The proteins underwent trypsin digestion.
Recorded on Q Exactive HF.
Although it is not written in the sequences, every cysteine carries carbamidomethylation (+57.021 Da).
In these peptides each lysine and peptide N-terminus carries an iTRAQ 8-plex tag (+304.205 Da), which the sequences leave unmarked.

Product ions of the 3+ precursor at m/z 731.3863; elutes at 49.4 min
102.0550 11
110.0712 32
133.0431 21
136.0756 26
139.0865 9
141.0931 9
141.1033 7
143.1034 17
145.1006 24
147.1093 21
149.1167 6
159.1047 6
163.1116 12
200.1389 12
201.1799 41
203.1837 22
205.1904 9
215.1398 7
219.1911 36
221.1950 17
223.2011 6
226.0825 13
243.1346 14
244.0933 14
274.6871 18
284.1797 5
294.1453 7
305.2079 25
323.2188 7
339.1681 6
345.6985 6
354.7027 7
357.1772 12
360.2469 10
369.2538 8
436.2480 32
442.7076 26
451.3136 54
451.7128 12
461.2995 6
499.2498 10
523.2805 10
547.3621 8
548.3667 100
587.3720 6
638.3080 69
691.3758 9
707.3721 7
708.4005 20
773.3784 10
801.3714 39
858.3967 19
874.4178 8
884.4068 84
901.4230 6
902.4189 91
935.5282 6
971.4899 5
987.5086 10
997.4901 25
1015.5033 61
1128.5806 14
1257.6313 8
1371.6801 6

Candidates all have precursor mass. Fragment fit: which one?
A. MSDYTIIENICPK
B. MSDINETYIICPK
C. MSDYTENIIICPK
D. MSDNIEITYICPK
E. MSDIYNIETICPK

Option: A; peptide: MSDYTIIENICPK. How many b and y ions match? 15 for A, 9 for B, 11 for C, 9 for D and 9 for E.

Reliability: 0.99
Peaks accounted for: 102.06 [E immonium], 133.04 [C(cam) immonium], 136.08 [Y immonium], 215.14 [internal-TI], 226.08 [internal-EN-18], 243.13 [internal-IE], 244.09 [internal-EN], 274.69 [y2^2], 354.70 [y3^2], 357.18 [internal-IEN], 436.25 [b1], 451.31 [y1], 523.28 [b2], 548.37 [y2], 638.31 [b3], 691.38 [y3-17], 708.40 [y3], 773.38 [a4], 801.37 [b4], 874.42 [a5], 884.41 [b5-18], 902.42 [b5], 935.53 [y5], 987.51 [a6], 997.49 [b6-18], 1015.50 [b6], 1128.58 [b7], 1257.63 [b8], 1371.68 [b9]